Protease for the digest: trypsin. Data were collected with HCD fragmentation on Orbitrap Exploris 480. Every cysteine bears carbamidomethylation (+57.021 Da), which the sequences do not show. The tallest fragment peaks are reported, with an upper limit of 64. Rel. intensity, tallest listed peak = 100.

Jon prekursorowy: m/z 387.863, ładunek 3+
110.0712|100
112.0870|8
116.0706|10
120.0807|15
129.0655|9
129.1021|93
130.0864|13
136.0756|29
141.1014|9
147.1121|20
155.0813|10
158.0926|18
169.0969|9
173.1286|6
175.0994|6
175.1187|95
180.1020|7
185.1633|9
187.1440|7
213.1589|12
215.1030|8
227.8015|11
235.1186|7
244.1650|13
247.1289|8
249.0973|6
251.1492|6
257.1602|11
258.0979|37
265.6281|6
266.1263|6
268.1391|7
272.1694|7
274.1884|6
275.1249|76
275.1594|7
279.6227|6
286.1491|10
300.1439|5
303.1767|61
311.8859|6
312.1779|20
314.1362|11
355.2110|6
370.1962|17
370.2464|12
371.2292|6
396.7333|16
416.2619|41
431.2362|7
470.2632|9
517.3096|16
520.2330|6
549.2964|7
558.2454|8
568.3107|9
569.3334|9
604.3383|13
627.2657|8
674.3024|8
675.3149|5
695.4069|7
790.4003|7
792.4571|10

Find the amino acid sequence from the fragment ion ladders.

The precursor's neutral mass is 1160.567 Da, given m/z 387.863 and charge 3+.

y ladder, read from the C-terminal end, beginning with water plus a proton (19.018):
y1 175.1187: +156.1009 = R
y 303.1767: +128.0580 = a gap that may be Q, or A + G (this step gives no order)
y 416.2619: +113.0852 = L/I
y 517.3096: +101.0477 = T
y 604.3383: +87.0287 = S
y 790.4003: +186.0620 = a gap that may be W, or A + D, or E + G (this step gives no order)
What is left from the last y ion to MH+: 371.17 = an open gap

b series, N-terminal end first, starting from the mass of a proton (1.007):
b2 275.1249: +274.1176 = tentatively H + H
b 558.2454: +283.1205 = a gap that may be P + W (this step gives no order)

From b 275.1249, y 790.4003 and the neutral mass: 97.06 = P

So far the sequence reads [274.1176]P[186.0620]STL[128.0580]R, with masses in place of the unread parts. Read L as L or I.

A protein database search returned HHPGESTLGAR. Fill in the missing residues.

The gap of 274.1176 is HH, calculated 274.118.
The gap of 186.0620 is GE, calculated 186.064.
The gap of 128.0580 is GA, calculated 128.059.
Calculated mass 1160.569 Da; observed 1160.567 Da.

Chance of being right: 99%
Ions assigned: 110.0712 -> immonium H | 112.0870 -> immonium R-NH3 | 129.0655 -> int GA | 155.0813 -> int PG | 158.0926 -> y1-NH3 | 175.1187 -> y1 | 215.1030 -> b4++ | 235.1186 -> int HP | 247.1289 -> a2 | 275.1249 -> b2 | 279.6227 -> b5++ | 286.1491 -> y3-NH3 | 303.1767 -> y3 | 314.1362 -> b6-H2O++ | 416.2619 -> y4 | 517.3096 -> y5 | 558.2454 -> b5 | 604.3383 -> y6 | 627.2657 -> b6-H2O | 790.4003 -> y8